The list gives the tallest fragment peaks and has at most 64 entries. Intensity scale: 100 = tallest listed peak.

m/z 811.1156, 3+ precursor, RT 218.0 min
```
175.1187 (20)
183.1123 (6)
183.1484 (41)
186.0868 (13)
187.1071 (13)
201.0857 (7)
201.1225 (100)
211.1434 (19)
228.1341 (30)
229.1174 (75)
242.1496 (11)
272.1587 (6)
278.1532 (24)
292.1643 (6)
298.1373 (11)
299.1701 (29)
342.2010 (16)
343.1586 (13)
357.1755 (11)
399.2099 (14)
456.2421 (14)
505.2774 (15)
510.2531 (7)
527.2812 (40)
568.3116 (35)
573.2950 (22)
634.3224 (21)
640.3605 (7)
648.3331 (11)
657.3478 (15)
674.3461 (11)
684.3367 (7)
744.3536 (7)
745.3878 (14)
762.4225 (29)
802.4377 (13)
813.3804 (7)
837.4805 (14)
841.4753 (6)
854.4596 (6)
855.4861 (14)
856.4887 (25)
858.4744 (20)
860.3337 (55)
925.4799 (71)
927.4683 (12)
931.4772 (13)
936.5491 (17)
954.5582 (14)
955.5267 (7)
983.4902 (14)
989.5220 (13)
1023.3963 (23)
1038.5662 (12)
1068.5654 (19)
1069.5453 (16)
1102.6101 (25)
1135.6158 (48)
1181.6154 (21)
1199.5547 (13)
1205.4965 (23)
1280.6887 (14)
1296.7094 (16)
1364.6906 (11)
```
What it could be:
#1 DLLNALKSVINDPIYKENIMK: 0.99
Modified residues: none
Error: +2.4 ppm
Source protein: UDP-glucuronosyltransferase 2B17 (UGT2B17, O75795)
Protein's organism: Homo sapiens
Precursor neutral mass: 2430.325 Da
Stretches of unproven order: D1-L2, K7-S8, N11-D12, N18-I19, M20-K21
Fragment annotation:
internal PI-CO 183.15
internal NA 186.09
internal SV 187.11
a2 201.12
internal PI 211.14
internal LN 228.13
b2 229.12
y2 278.15
internal YK 292.16
internal LNA 299.17
b3 342.20
internal IND 343.16
internal ENI 357.18
b4 456.24
y4 505.28
b5-NH3 510.25
b5 527.28
y9++ 568.31
y5 634.32
b6 640.36
y6-NH3 745.39
y6 762.42
b8-H2O 837.48
b8 855.49
y7 925.48
b9-H2O 936.55
b9 954.56
b17-NH3++ 955.53
y8 1038.57
y9 1135.62
b12 1296.71
y11 1364.69

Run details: The biological material was derived from Homo sapiens. The sample: material: colon mucosa biopsy; clinical group: rheumatoid arthritis, gastrointestinal healthy; method: label-free LC-MS/MS, Q Exactive Plus, positive DDA. The protein sample was treated with trypsin for digestion. Method used for fragmentation: HCD.